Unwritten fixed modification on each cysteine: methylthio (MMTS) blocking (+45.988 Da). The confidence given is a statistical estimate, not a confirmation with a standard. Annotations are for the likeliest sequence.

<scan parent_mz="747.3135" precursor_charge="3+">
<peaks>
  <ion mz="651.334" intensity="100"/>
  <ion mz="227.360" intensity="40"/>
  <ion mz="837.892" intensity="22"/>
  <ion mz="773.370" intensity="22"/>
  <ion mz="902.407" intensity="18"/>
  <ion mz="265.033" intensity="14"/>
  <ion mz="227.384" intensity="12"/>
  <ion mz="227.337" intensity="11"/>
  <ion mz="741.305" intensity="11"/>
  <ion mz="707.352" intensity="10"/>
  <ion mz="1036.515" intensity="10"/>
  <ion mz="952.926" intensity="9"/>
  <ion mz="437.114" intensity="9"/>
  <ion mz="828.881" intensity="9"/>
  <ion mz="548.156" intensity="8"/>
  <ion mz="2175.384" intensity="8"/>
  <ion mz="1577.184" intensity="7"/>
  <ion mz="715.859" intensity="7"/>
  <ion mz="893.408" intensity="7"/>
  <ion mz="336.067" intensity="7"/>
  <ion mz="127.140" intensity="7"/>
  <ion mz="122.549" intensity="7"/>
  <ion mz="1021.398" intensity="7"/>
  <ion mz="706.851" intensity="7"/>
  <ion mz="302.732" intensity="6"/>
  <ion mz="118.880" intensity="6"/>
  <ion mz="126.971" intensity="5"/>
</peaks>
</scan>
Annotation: {"1036.515": "y9", "651.334": "y12^2 +PPA", "715.859": "y13^2 +E", "773.370": "y14^2 +D", "837.892": "y15^2 +E", "902.407": "y16^2 +E", "952.926": "y17^2 +T", "265.033": "b2 +DC", "336.067": "b3 +A", "437.114": "b4 +T", "706.851": "y13-H2O^2", "707.352": "y13-NH3^2", "828.881": "y15-H2O^2", "893.408": "y16-H2O^2", "548.156": "b5-H2O", "741.305": "prec-H2O^3"}
Top candidate: DCATEEDEPPAPELHQDAAR, 90%
PTMs: only the fixed ones
Molecular formula: C90H138N26O37S2
Backbone bonds with an ion: 8 of 19
Stretches of unproven order: D1-C2, P9-A11, P12-R20

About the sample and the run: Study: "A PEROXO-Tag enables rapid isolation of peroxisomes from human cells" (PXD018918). The material is from Homo sapiens. Recorded for this sample: strain: HEK293T; material: whole-cell lysate; extract: none (whole-cell digest); pool: Control-PEROXO and HA-PEROXO cells combined, high pH fractionated. Protein digestion was performed with trypsin. The measurements were made on Q Exactive HF-X.